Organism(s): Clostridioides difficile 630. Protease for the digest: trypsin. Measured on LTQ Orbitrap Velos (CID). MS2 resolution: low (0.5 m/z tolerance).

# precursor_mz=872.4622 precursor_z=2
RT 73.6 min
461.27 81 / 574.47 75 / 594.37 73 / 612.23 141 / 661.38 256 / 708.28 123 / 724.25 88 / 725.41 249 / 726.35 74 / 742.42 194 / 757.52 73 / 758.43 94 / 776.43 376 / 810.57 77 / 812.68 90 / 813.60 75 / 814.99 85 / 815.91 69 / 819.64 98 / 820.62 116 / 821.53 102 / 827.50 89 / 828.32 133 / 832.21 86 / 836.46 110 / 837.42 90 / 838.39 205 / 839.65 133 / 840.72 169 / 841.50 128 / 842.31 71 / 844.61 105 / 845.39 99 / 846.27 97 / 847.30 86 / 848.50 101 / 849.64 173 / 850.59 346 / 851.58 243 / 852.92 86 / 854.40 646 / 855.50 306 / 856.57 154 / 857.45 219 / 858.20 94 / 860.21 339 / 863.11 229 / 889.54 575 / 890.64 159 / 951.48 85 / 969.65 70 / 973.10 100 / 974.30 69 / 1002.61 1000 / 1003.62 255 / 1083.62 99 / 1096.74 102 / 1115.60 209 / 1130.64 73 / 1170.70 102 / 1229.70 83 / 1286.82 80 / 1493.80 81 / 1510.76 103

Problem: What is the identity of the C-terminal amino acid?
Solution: Lysine, K.

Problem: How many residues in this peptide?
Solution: 16 amino acid residues.

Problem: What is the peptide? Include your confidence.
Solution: {"LDDNGNIILDSINISK": "almost certain"}

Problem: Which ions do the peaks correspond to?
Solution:
y4	461.27
y5	574.47
b6-NH3	612.23
y6	661.38
b7-NH3	725.41
b7-NH3 13C	726.35
b7	742.42
y7-H2O or y14^2	758.43
y7	776.43
a8	827.50
b8-NH3	838.39
y8	889.54
y8 13C	890.64
b9-NH3	951.48
y9	1002.61
y9 13C	1003.62
b10	1083.62
y10	1115.60
b11	1170.70
y11	1229.70
y12	1286.82
b14-NH3	1493.80
b14	1510.76

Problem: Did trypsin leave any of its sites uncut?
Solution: There are none.

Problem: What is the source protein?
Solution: Glutamine--fructose-6-phosphate aminotransferase [isomerizing] (glmS, Q18CK9), residues 273 to 288.

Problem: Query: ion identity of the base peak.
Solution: It is y9 at m/z 1002.61: the last 9 residues (ILDSINISK), charge 1+.